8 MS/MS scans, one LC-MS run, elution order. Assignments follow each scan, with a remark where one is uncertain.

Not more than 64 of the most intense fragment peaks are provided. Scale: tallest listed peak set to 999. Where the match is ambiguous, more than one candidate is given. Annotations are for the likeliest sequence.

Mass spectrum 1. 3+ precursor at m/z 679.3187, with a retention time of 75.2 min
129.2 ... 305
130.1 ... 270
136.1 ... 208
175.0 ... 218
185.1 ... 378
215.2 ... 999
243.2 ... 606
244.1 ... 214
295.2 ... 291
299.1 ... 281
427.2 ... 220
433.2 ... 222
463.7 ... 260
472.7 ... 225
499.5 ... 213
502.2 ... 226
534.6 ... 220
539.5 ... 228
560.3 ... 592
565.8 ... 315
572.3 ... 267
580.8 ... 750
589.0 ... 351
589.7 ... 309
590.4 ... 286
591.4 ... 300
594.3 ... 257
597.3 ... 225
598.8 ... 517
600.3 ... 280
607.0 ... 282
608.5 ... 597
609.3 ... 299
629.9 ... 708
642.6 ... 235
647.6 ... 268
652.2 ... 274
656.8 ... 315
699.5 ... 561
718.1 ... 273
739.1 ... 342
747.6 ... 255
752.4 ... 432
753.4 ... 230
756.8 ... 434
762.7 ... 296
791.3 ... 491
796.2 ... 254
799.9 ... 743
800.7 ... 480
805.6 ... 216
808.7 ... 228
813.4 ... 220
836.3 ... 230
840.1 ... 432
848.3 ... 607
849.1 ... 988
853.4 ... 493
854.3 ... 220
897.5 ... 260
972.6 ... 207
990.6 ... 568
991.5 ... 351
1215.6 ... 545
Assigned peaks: 175.0 [y1 +R]; 502.2 [y4 +NNV]; 295.2 [y5²⁺ +S]; 752.4 [y6 +Y]; 853.4 [y7 +T]; 990.6 [y8 +H]; 1215.6 [y10 +PQ]; 608.5 [y10²⁺]; 499.5 [y12³⁺ +IS(+79.97)]; 805.6 [y13²⁺ +N]; 849.1 [y14²⁺ +S]; 897.5 [y15²⁺ +P]; 598.8 [y15³⁺]; 243.2 [b2 +IE]; 427.2 [b4 +PS]; 572.3 [y5-NH3]; 836.3 [y7-NH3]; 699.5 [y12-H3PO4²⁺]; 594.3 [b11-H3PO4²⁺]; 215.2 [a2]; 136.1 [immonium Y]; 753.4 [y6+i]; 854.3 [y7+i]; 991.5 [y8+i]
Best candidate: IEPSNIS(+79.97)PQHTYSNNVR
Match probability: 0.98
Also possible: nothing close
Formula: C83H131N26O32P
Backbone bonds with an ion: 11 of 16

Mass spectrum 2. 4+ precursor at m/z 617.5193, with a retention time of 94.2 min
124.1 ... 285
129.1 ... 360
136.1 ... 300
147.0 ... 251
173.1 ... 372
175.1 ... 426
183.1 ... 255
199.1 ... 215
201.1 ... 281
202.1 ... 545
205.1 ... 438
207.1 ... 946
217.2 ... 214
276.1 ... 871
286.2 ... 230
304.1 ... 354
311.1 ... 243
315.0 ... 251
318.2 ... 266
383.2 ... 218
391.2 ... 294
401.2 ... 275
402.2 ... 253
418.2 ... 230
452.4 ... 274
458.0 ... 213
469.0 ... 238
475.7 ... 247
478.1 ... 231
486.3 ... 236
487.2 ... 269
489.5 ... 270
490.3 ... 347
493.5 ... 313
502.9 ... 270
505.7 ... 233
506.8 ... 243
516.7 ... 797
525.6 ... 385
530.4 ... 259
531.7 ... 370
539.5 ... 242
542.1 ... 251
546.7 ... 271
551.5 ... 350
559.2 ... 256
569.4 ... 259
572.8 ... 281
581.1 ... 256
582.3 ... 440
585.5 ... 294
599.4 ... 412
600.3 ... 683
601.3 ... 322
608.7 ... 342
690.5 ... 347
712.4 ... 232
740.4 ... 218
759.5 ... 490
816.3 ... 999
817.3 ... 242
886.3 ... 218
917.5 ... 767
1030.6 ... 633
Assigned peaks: 175.1 [y1 +R]; 276.1 [y2 +T]; 391.2 [y3 +D]; 490.3 [y4 +V]; 315.0 [b2 +S(+79.97)F]; 217.2 [b2-H3PO4]
Best candidate: S(+79.97)FPLTQEEEHHGAVS(+79.97)PAVDTR
Match probability: 0.60
Also possible: SFPLT(+79.97)QEEEHHGAVS(+79.97)PAVDTR (confidence 0.15); S(+79.97)FPLT(+79.97)QEEEHHGAVSPAVDTR (confidence 0.15)

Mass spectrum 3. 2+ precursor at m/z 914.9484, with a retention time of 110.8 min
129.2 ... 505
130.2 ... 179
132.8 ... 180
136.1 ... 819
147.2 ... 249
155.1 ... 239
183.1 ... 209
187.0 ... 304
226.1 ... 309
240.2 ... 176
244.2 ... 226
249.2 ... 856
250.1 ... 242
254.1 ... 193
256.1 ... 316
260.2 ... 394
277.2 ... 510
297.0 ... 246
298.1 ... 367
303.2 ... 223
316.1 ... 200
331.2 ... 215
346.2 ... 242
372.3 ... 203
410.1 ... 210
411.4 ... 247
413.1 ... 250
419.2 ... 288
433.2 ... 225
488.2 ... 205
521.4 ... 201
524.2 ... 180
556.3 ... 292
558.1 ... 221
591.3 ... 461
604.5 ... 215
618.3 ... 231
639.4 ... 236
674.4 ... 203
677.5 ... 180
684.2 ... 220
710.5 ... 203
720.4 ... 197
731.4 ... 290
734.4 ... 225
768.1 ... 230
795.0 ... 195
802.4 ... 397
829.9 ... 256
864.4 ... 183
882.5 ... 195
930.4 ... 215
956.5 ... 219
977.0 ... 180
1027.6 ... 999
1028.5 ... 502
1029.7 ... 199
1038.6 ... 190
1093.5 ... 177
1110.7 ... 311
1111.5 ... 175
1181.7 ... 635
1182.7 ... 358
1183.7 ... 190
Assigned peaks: 147.2 [y1 +K]; 260.2 [y2 +L]; 618.3 [y5 +NDE]; 731.4 [y6 +L]; 802.4 [y7 +A]; 930.4 [y8 +Q]; 1027.6 [y9 +P]; 277.2 [b2 +IY]; 129.2 [y1-H2O]; 1110.7 [y10-H3PO4]; 1181.7 [y11-H3PO4]; 591.3 [y11-H3PO4²⁺]; 346.2 [b3-H2O]; 433.2 [b4-H2O]; 249.2 [a2]; 136.1 [immonium Y]; 1028.5 [y9+i]; 1111.5 [y10-H3PO4+i]; 1182.7 [y11-H3PO4+i]
Best candidate: IYSSVAT(+79.97)PQALNDELK
Match probability: 0.90
Also possible: nothing close
Formula: C77H126N19O30P
Backbone bonds with an ion: 8 of 15

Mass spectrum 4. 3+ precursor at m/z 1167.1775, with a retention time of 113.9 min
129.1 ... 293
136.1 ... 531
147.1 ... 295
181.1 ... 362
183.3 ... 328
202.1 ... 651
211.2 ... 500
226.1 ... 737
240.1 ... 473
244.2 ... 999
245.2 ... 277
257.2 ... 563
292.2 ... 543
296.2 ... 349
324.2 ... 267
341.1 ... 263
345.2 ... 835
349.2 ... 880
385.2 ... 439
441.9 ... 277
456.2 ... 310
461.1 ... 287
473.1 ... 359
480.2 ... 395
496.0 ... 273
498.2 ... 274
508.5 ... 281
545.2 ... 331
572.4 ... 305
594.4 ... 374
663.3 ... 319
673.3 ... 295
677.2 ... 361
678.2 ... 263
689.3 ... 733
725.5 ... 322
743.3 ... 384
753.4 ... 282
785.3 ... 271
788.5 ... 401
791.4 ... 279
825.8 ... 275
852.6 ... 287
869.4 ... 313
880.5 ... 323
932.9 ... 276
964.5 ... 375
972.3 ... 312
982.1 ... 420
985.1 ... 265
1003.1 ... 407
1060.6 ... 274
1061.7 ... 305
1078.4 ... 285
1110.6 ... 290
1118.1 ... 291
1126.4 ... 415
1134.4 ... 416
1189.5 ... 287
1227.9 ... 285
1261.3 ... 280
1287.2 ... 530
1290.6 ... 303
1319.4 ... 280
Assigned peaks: 147.1 [y1 +K]; 244.2 [y2 +P]; 345.2 [y3 +T]; 545.2 [y5 +TV]; 689.3 [y7 +GS]; 788.5 [y8 +V]; 1261.3 [y22²⁺]; 292.2 [b2 +YQ]; 677.2 [b6]; 791.4 [b7 +N]; 1110.6 [b10 +STM]; 129.1 [y1-H2O]; 136.1 [immonium Y]
Best candidate: YQLSNANSTMVENDENDDINS(+79.97)NYVGSTVTPK
Match probability: 0.70
Also possible: YQLSNANSTMVENDENDDINSNY(+79.97)VGSTVTPK (confidence 0.10)

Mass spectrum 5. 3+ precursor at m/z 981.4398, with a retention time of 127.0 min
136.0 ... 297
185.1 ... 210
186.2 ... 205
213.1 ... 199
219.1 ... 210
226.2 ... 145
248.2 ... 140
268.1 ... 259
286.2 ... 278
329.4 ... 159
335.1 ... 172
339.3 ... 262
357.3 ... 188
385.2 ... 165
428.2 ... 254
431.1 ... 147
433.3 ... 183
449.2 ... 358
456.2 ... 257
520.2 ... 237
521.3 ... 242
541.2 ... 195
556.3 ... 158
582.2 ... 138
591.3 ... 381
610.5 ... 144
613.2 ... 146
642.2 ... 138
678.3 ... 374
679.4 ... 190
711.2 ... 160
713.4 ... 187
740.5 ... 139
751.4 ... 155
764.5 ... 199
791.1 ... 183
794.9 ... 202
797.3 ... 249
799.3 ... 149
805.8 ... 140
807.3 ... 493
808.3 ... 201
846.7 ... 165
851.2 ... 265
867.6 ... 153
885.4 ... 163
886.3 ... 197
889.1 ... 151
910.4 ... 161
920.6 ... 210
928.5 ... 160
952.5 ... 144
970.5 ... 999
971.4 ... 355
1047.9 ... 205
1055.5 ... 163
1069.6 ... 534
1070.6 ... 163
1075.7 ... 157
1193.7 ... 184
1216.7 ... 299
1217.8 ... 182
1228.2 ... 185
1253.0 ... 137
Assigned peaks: 248.2 [y2 +TK]; 335.1 [y3 +S]; 449.2 [y4 +N]; 520.2 [y5 +A]; 591.3 [y6 +A]; 678.3 [y7 +S]; 807.3 [y8 +E]; 970.5 [y9 +Y]; 1069.6 [y10 +V]; 1216.7 [y11 +F]; 185.1 [b2 +LA]; 286.2 [b3 +T]; 357.3 [b4 +A]; 456.2 [b5 +V]; 642.2 [b7 +GE]; 885.4 [b9 +NE]; 268.1 [b3-H2O]; 764.5 [b15-H3PO4²⁺]; 928.5 [b17-H2O²⁺]; 428.2 [a5]; 136.0 [immonium Y]; 679.4 [y7+i]; 808.3 [y8+i]; 971.4 [y9+i]; 1070.6 [y10+i]; 1217.8 [y11+i]
Best candidate: LATAVGENEIS(+79.97)DSEETFVYESAANSTK
Match probability: 0.45
Also possible: LATAVGENEISDS(+79.97)EETFVYESAANSTK (confidence 0.40); LATAVGENEISDSEET(+79.97)FVYESAANSTK (confidence 0.10)

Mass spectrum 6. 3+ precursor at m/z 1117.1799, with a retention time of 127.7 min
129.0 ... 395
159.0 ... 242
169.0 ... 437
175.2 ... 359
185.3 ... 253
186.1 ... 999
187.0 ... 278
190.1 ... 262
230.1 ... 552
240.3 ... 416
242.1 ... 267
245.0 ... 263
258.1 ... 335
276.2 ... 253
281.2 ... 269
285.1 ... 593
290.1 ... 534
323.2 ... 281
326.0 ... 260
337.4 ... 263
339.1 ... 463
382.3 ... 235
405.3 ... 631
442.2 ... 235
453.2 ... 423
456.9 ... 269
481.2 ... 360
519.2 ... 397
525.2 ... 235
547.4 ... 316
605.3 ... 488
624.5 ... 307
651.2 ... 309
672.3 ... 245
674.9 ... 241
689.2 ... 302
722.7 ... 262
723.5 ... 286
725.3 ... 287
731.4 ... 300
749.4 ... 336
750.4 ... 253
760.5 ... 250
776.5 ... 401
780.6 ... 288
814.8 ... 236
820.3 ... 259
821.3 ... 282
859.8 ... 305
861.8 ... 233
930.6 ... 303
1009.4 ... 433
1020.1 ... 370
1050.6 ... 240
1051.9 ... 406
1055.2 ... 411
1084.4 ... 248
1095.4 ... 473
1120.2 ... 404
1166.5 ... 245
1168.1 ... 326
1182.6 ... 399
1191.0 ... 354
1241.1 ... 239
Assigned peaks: 175.2 [y1 +R]; 290.1 [y2 +D]; 405.3 [y3 +D]; 605.3 [y5 +SL]; 749.4 [y7 +GS]; 820.3 [y8 +A]; 1095.4 [y11 +SST]; 1182.6 [y12 +S]; 861.8 [y16²⁺]; 186.1 [b2 +AN]; 285.1 [b3 +V]; 382.3 [b4 +P]; 481.2 [b5 +V]; 821.3 [b9]; 814.8 [b16²⁺]; 1084.4 [b20²⁺]; 1166.5 [b23-H3PO4²⁺]
Best candidate: ANVPVPGSVTTVTQIYS(+79.97)EEDSSSTAGSSLDDR
Match probability: 0.35
Also possible: ANVPVPGSVTTVTQIYSEEDS(+79.97)SSTAGSSLDDR (confidence 0.15); ANVPVPGSVTT(+79.97)VTQIYSEEDSSSTAGSSLDDR (confidence 0.10); ANVPVPGSVTTVTQIY(+79.97)SEEDSSSTAGSSLDDR (confidence 0.10)

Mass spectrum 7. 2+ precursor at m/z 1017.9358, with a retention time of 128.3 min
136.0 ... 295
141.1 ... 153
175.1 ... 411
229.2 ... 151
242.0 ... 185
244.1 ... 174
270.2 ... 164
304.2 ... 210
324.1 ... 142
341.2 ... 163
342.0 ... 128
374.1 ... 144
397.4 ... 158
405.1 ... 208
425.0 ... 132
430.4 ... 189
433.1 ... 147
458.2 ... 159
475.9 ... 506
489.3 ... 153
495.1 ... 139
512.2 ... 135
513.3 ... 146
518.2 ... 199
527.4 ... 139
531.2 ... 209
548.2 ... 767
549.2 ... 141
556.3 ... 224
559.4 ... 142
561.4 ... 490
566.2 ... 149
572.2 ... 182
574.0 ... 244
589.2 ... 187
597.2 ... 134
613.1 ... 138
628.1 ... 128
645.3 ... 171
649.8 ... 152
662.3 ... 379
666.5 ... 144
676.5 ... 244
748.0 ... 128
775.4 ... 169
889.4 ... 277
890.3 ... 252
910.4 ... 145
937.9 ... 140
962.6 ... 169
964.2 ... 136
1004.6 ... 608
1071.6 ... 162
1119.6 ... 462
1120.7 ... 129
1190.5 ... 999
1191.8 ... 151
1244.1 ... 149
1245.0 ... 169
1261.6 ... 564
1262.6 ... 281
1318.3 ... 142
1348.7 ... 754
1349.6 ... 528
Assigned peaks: 175.1 [y1 +R]; 304.2 [y2 +E]; 548.2 [y4 +PF]; 662.3 [y5 +N]; 775.4 [y6 +L]; 889.4 [y7 +N]; 1004.6 [y8 +D]; 1119.6 [y9 +D]; 1190.5 [y10 +A]; 1261.6 [y11 +A]; 1348.7 [y12 +S]; 574.0 [b5]; 433.1 [y3-H2O]; 531.2 [y4-NH3]; 645.3 [y5-NH3]; 589.2 [b6-H3PO4]; 374.1 [a3]; 136.0 [immonium Y]; 549.2 [y4+i]; 1120.7 [y9+i]; 1262.6 [y11+i]; 1349.6 [y12+i]
Best candidate: AYS(+79.97)GDISAADDNLNPFER
Match probability: 0.99
Also possible: nothing close
Formula: C83H124N23O35P
Backbone bonds with an ion: 12 of 17

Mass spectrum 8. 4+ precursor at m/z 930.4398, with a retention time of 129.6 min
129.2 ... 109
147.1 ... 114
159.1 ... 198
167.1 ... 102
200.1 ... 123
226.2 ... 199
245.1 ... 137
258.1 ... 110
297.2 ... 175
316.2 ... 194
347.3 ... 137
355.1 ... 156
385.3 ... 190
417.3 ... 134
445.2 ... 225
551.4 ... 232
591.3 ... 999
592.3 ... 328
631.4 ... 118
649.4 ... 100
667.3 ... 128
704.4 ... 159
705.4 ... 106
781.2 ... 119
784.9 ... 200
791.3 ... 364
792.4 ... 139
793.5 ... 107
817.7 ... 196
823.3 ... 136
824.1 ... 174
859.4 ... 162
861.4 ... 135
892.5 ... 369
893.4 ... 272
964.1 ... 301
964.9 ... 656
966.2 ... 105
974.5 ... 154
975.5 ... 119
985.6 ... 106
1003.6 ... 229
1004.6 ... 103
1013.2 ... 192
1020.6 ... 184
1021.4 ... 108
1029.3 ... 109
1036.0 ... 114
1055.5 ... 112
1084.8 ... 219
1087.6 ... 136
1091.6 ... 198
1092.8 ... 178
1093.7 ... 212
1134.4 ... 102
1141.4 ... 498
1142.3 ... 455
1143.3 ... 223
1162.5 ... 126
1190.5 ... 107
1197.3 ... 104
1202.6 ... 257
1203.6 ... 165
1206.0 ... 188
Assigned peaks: 147.1 [y1 +K]; 347.3 [y3 +AE]; 591.3 [y5 +PF]; 704.4 [y6 +L]; 791.3 [y7 +S]; 892.5 [y8 +T]; 1020.6 [y9 +Q]; 1091.6 [y10 +A]; 1162.5 [y11 +A]; 631.4 [b6]; 316.2 [b6²⁺]; 861.4 [b8 +DD]; 974.5 [b9 +L]; 1087.6 [b10 +L]; 1202.6 [b11 +D]; 781.2 [b14²⁺ +WDG]; 258.1 [y2-H2O]; 985.6 [b18-H3PO4²⁺]; 1036.0 [b19-H3PO4²⁺]; 1093.7 [b20-H3PO4²⁺]; 159.1 [immonium W]; 592.3 [y5+i]; 792.4 [y7+i]; 975.5 [b9+i]; 1021.4 [y9+i]; 1203.6 [b11+i]
Best candidate: TSNSKIDDLLDWDGPKS(+79.97)DTDTTAAAQTSLPFAEK
Match probability: 0.75
Also possible: TSNSKIDDLLDWDGPKSDT(+79.97)DTTAAAQTSLPFAEK (confidence 0.15); TSNSKIDDLLDWDGPKSDTDT(+79.97)TAAAQTSLPFAEK (confidence 0.05)

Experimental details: The material is from Saccharomyces cerevisiae. The enzyme used for digestion was trypsin. Instrument of acquisition: Orbitrap Fusion Lumos. Fragment masses are of low resolution, good to about 0.5 m/z.